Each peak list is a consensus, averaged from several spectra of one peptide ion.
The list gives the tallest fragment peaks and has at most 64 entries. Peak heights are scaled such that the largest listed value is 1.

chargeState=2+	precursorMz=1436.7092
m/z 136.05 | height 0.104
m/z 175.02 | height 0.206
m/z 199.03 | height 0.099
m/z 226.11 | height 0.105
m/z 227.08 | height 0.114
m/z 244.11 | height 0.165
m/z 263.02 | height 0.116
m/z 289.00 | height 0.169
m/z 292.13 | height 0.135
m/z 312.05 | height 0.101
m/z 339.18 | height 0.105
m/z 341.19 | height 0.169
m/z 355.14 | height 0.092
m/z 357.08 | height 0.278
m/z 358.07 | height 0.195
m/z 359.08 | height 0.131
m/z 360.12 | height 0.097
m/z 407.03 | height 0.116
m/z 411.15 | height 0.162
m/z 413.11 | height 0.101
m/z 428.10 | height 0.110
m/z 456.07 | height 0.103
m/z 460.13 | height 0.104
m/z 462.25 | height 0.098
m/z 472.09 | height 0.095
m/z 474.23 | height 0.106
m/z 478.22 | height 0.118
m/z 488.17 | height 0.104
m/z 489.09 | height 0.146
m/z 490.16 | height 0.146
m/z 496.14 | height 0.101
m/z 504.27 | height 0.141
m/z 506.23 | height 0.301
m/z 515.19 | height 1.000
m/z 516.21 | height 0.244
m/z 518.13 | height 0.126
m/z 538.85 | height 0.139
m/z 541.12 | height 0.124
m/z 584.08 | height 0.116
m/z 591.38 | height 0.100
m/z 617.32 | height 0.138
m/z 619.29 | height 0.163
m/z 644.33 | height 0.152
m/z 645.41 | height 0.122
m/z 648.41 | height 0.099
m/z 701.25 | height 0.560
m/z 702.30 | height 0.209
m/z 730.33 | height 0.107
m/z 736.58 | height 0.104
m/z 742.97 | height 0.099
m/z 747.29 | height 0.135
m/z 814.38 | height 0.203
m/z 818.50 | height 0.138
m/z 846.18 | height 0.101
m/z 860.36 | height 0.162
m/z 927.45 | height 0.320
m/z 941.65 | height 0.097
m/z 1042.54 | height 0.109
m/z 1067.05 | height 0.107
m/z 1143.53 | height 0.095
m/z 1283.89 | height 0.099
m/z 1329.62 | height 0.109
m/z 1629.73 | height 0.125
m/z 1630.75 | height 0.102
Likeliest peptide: LQDAGYVIVGNIGDQWTDLLGEPEGGR - 99%
Modified residues: none
Theoretical neutral mass: 2871.4039 Da
Explained intensity: 48%
Fragment ions:
- 515.19: y5+
- 701.25: y7+
- 927.45: y9+
- 357.08: b3+
- 516.21: y5+ isotope
- 702.30: y7+ isotope
- 175.02: y1+
- 814.38: y8+
- 289.00: y3+
- 411.15: b4-NH3+
- 860.36: b8+
- 644.33: y6+
- 747.29: b7+
- 1629.73: y15+
- 428.10: b4+
- 1329.62: y12+
- 1042.54: y10+
- 730.33: b7-NH3+
- 339.18: b3-H2O+
- 136.05: imm. Y
- 1630.75: y15+ isotope
- 1143.53: y11+

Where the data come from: The sample material stems from Zea mays. Frag. method: HCD. Fragment masses are of low resolution, good to about 0.5 m/z.